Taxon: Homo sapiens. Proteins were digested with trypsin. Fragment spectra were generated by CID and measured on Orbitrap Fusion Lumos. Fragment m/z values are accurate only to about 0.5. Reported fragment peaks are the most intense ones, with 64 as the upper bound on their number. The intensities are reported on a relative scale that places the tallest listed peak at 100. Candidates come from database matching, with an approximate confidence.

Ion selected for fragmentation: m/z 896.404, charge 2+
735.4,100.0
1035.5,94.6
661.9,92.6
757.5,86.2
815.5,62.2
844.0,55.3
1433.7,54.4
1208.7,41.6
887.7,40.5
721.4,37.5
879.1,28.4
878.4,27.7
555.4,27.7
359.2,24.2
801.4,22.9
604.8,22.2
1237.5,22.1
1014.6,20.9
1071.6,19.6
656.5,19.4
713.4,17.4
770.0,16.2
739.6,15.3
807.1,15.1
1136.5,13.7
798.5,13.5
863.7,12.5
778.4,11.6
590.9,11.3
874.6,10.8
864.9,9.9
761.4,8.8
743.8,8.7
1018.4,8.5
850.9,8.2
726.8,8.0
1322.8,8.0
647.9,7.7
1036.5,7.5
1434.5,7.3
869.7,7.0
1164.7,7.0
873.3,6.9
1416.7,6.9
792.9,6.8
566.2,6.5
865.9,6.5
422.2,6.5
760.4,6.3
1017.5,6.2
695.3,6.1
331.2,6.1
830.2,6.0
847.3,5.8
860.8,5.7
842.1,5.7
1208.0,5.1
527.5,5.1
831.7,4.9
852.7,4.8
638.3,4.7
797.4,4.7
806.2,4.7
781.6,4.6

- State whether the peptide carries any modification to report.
  Yes. Mods: a TMT 6/10/11-plex tag on the N-terminus, carbamidomethylation on C7 and carbamidomethylation on C12.

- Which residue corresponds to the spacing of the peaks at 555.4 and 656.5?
  The spacing of 101.1 matches threonine (T), whose residue mass is 101.0.

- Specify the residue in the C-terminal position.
  Serine (S).

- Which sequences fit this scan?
  [TMT6plex]-EPVTTPC[Carbamidomethyl]GHNFC[Carbamidomethyl]GS, 0.99

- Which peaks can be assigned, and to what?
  [(331.2, "a1"), (359.2, "b1"), (527.5, "a3"), (555.4, "b3"), (566.2, "y5-H2O"), (638.3, "b4-H2O"), (656.5, "b4"), (661.9, "b10(2+)"), (721.4, "y6"), (735.4, "b11(2+)"), (739.6, "b5-H2O"), (757.5, "b5"), (760.4, "y7-H2O"), (761.4, "y7-NH3"), (778.4, "y7"), (815.5, "b12(2+)"), (844.0, "b13(2+)"), (887.7, "precursor-H2O(2+)"), (1014.6, "b7"), (1017.5, "y9-H2O"), (1018.4, "y9-NH3"), (1035.5, "y9"), (1036.5, "y9+i"), (1071.6, "b8"), (1136.5, "y10"), (1208.7, "b9"), (1237.5, "y11"), (1322.8, "b10"), (1416.7, "y13-NH3"), (1433.7, "y13"), (1434.5, "y13+i")]

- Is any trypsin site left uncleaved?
  Zero.